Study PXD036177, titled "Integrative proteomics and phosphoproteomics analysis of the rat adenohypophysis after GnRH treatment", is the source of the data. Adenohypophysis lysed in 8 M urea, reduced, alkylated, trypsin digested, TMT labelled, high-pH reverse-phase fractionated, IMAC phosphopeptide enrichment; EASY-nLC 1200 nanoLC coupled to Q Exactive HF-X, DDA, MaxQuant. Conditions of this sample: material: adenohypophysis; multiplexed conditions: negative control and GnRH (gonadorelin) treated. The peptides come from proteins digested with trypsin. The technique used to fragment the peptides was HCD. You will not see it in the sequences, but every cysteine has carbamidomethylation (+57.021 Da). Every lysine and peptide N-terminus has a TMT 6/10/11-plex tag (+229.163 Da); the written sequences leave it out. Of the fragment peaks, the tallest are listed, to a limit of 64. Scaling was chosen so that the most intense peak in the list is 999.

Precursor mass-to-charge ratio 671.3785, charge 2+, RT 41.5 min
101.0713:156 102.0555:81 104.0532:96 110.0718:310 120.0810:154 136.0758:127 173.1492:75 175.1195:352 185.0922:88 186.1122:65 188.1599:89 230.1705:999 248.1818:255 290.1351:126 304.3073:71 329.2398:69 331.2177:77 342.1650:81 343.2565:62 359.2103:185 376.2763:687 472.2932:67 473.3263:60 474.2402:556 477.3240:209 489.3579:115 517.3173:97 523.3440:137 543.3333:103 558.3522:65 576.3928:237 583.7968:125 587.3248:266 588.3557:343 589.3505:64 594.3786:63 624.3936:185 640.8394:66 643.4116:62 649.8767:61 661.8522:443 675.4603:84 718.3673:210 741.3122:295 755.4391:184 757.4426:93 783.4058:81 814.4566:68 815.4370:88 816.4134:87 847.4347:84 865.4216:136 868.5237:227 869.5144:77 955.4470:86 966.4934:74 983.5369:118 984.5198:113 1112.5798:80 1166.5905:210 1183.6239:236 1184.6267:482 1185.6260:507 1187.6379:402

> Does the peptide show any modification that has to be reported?
No, none to report.

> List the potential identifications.
EDLMFTK 99%

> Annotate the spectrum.
376.2763 = y(1), 477.3240 = y(2), 624.3936 = y(3), 755.4391 = y(4), 868.5237 = y(5), 983.5369 = y(6), 359.2103 = b(1), 474.2402 = b(2), 587.3248 = b(3), 718.3673 = b(4), 865.4216 = b(5), 966.4934 = b(6), 847.4347 = b(5)-H2O, 331.2177 = a(1), 102.0555 = imm E, 104.0532 = imm M, 120.0810 = imm F, 230.1705 = tag ion

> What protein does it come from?
Ac2-233 (Igtp, Q7TPJ1), residues 798 to 804 (not unique: other genes encoding it, 1).

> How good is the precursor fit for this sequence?
By calculation the m/z is 671.3781, which means an error of +0.7 ppm.